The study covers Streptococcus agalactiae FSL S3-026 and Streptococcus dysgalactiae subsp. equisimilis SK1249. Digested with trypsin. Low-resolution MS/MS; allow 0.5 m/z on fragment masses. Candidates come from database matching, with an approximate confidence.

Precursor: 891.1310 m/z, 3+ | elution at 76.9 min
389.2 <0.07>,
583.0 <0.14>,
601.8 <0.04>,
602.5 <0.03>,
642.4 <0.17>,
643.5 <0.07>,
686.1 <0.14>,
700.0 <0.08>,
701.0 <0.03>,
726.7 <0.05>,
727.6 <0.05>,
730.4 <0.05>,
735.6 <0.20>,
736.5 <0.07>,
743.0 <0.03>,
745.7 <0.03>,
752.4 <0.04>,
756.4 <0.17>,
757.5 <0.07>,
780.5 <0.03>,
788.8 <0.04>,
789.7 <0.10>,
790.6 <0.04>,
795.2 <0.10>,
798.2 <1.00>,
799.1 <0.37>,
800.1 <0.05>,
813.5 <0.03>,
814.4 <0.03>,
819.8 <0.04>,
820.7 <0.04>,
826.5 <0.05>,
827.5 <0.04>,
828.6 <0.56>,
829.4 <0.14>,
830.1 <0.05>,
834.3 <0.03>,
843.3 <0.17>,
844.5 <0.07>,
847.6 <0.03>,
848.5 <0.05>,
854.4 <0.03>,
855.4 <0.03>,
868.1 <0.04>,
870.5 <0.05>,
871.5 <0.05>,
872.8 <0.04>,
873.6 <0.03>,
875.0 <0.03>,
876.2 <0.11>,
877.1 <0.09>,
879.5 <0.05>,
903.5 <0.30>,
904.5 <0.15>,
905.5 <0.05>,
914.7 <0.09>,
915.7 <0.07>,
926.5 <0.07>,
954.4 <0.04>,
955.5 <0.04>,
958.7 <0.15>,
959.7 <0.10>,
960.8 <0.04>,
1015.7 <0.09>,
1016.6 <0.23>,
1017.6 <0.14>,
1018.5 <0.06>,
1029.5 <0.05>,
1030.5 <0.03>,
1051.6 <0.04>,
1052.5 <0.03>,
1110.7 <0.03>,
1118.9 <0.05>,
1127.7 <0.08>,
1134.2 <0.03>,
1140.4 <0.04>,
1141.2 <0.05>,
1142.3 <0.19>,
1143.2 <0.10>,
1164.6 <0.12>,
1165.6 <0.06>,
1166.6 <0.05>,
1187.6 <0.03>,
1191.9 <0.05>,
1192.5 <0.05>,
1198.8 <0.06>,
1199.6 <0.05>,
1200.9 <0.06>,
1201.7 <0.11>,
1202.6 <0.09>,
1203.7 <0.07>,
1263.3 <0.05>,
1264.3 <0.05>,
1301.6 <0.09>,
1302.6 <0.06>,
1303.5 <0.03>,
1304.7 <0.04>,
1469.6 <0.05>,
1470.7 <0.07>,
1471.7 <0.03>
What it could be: {"VPYNNAAIADTGNPAWIFNPGVLEK": "90%"}
Mods: none
Theoretical neutral mass: 2670.3442 Da
Backbone bonds with an ion: 13 of 24
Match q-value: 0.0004
Species: Streptococcus agalactiae
Observed mass: 2670.371 Da
Order taken from the database: V1-A7, T11-G12, P20-V22, L23-K25
Peaks accounted for: 828.6 is b16^2 | 903.5 is y8 | 1016.6 is y9 | 735.6 is b15^2 | 1142.3 is b22^2 | 642.4 is y6 | 756.4 is y7 | 843.3 is b8 | 958.7 is b18^2 | 904.5 is y8 iso1 | 1017.6 is y9 iso1 | 686.1 is y12^2 | 1202.6 is y10 | 1301.6 is b13 | 1015.7 is b19^2 | 700.0 is b14^2 | 757.5 is y7 iso1 | 1203.7 is y10 iso1 | 643.5 is y6 iso1 | 844.5 is b8 iso1 | 389.2 is y3 | 1302.6 is b13 iso1 | 1469.6 is b15 | 730.4 is b7 | 1029.5 is b10 | 879.5 is y16^2 | 743.0 is y13^2 | 1187.6 is b12 | 1030.5 is b10 iso1